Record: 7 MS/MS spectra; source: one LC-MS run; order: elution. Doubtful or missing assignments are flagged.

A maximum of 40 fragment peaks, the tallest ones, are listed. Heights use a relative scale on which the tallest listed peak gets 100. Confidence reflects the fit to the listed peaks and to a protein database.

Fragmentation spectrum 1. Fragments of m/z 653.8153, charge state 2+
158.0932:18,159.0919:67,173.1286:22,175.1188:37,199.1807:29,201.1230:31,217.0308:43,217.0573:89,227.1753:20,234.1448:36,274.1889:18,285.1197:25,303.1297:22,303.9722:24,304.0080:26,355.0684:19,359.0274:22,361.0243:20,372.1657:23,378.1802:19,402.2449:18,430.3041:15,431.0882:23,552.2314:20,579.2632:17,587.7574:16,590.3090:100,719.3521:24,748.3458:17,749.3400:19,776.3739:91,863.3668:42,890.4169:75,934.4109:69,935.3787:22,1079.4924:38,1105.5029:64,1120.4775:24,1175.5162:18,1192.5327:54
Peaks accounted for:
590.3090	y(5)
776.3739	y(7)
890.4169	y(8)
1105.5029	y(11)
1192.5327	y(12)
175.1188	y(1)
201.1230	b(2)
719.3521	y(6)
303.1297	internal SGGT
173.1286	a(2)
274.1889	y(2)
1175.5162	y(12)-NH3
158.0932	y(1)-NH3
402.2449	y(3)
Sequences that fit:
1. ISGGTNGEGMQVR as its M+1 isotope (confident)
Calculated monoisotopic mass: 1304.6143 Da
Intensity explained: 43%
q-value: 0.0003
Observed mass: 1305.616 Da (M+1 peak)
Order not shown by the fragments: G3-T5, G9-M10

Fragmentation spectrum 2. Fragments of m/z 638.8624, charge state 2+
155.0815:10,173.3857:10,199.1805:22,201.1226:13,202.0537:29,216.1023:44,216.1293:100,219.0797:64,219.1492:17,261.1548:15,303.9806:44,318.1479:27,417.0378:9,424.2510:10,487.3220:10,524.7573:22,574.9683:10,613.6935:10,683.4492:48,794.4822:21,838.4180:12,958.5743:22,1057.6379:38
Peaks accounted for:
219.0797	b(2)
683.4492	y(6)
1057.6379	y(9)
318.1479	b(3)
958.5743	y(8)
794.4822	y(7)-NH3
487.3220	y(4)
155.0815	b(2)-CH4SO
Sequences that fit:
1. AM[Oxidation]VFQPVVQLK as its M+1 isotope (fairly confident)
Calculated monoisotopic mass: 1274.7057 Da
Intensity explained: 39%
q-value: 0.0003
Observed mass: 1275.710 Da (M+1 peak)
Order not shown by the fragments: A1-M2, F4-Q5, P6-V7, V8-K11

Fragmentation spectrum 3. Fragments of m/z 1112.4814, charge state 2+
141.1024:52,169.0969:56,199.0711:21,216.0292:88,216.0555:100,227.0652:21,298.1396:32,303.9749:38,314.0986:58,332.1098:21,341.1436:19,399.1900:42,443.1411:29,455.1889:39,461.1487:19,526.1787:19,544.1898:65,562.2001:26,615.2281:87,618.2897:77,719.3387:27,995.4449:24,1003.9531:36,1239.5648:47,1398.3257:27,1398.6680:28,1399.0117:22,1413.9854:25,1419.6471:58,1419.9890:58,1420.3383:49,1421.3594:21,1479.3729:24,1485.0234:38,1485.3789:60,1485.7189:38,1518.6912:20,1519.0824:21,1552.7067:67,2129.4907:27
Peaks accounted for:
618.2897	y(5)
1552.7067	y(13)
1239.5648	y(10)
1003.9531	y(17)^2
719.3387	y(6)
995.4449	y(8)
199.0711	b(2)-H2O
Sequences that fit:
1. DTPENNPDTPFEFTPENMK as its M+1 isotope (fairly confident)
Calculated monoisotopic mass: 2221.9474 Da
Intensity explained: 18%
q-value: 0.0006
Observed mass: 2222.948 Da (M+1 peak)
Order not shown by the fragments: D1-T2, P3-N6, P7-T9, P10-F11, E12-F13, P15-K19

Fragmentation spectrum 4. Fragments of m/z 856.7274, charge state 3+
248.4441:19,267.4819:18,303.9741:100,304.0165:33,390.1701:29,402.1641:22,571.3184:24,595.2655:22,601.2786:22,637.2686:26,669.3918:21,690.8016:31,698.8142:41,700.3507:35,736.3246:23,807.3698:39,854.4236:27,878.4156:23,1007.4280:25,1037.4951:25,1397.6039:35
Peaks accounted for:
698.8142	y(12)^2
807.3698	y(7)
700.3507	b(6)
637.2686	y(5)
1007.4280	y(9)
878.4156	y(8)
736.3246	y(6)
601.2786	b(5)
Sequences that fit:
1. C[Carbamidomethyl]PVMLVVGDQAPYEEAAVEC[Carbamidomethyl]NSK as its M+2 isotope (fairly confident)
Calculated monoisotopic mass: 2565.1549 Da
Intensity explained: 37%
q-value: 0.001
Observed mass: 2567.160 Da (M+2 peak)
Order not shown by the fragments: C1-L5, V7-A11, P12-E14, E19-K23

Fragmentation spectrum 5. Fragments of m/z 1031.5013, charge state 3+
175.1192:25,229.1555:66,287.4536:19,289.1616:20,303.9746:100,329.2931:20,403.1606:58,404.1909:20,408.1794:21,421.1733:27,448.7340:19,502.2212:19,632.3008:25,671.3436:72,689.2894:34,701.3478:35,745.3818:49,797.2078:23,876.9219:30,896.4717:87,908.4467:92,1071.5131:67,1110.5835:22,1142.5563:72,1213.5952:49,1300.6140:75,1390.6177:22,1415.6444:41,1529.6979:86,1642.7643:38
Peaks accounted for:
896.4717	y(9)
671.3436	y(7)
175.1192	y(1)
1390.6177	y(13)
404.1909	y(4)
289.1616	y(3)
448.7340	y(9)^2
Sequences that fit:
1. KSEPQELLQLDGYTVDYTDPQPGLDGGR as its M+1 isotope (tentative)
Observed mass: 3091.482 Da (M+1 peak)

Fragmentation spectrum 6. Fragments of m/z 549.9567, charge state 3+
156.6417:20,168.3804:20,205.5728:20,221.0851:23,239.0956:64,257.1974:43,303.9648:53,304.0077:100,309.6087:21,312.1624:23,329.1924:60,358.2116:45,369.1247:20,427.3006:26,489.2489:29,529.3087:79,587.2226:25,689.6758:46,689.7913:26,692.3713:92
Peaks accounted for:
692.3713	y(6)
529.3087	y(5)
329.1924	y(3)
358.2116	b(3)
489.2489	b(4)
312.1624	y(3)-NH3
Sequences that fit:
1. PFLMPVDGVYSIPGR (fairly confident)
Calculated monoisotopic mass: 1646.8490 Da
Precursor mass error: -0.5 ppm
Intensity explained: 39%
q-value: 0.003
Observed mass: 1646.848 Da
Order not shown by the fragments: P1-L3, P5-V9, S11-I12, P13-R15

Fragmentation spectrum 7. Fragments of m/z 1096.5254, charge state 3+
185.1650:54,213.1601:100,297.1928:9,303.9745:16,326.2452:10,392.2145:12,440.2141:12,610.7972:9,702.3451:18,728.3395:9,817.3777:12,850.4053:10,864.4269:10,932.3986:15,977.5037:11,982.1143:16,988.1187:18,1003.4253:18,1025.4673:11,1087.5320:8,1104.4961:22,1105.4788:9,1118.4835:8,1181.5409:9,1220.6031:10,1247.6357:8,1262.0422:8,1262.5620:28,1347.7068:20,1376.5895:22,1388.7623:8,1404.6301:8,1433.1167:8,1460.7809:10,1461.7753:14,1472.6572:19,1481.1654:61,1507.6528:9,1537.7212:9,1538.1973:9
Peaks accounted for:
213.1601	b(2)
1481.1654	y(28)^2
185.1650	a(2)
1262.5620	y(12)
1104.4961	y(10)
1376.5895	y(13)
1472.6572	y(28)-NH3^2
702.3451	y(6)
1003.4253	y(9)
932.3986	y(8)
392.2145	y(4)
440.2141	internal PGGID
817.3777	y(7)
326.2452	b(3)
1537.7212	y(29)^2
1507.6528	y(14)
Sequences that fit:
1. LVLPGGIDTSVHLNESFMNGTTADDFYSGTK as its M+1 isotope (fairly confident)
Calculated monoisotopic mass: 3285.5500 Da
Intensity explained: 62%
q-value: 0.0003
Observed mass: 3286.554 Da (M+1 peak)
Order not shown by the fragments: L1-V2, P4-F17, G20-T21, F26-Y27, S28-K31

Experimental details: The sample was obtained from Danio rerio. Study of the role of Bbs1/BBSome in zebrafish photoreceptor outer segment protein composition. Outer segments were mechanically isolated and sucrose-gradient enriched from adult (5 month) zygotic bbs1 mutants and wild-type sibling controls (4 pooled samples each) and analysed by label-free quantitative proteomics. Outer segments isolated from dissected retinae, sucrose gradient enrichment, iST kit digestion (trypsin), iRT spike-in; nanoLC C18 (M-Class) on Q Exactive HF-X, DDA top20 HCD, label-free quantification. Sample conditions: material: photoreceptor outer segments (retina); genotype: bbs1 knockout; time: adult, 5 months; extract: sucrose gradient enriched outer segments. Digested with trypsin. The technique used to fragment the peptides was HCD.